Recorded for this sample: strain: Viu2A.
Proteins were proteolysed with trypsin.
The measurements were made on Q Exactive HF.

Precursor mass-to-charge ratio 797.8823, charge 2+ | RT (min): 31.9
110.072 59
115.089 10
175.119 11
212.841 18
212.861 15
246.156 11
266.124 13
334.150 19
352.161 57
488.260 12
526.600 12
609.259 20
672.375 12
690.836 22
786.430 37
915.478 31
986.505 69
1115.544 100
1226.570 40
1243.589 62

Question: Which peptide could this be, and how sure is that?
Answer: VDHQEAENALNQAR - 99%

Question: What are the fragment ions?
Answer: 110.072 is imm(H); 175.119 is y1; 246.156 is y2; 266.124 is int(HQ); 334.150 is b3-H2O; 352.161 is b3; 488.260 is y4; 609.259 is b5; 672.375 is y6; 690.836 is y12²⁺; 786.430 is y7; 915.478 is y8; 986.505 is y9; 1115.544 is y10; 1226.570 is y11-NH3; 1243.589 is y11

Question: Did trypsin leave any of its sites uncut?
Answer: Missed cleavages: none.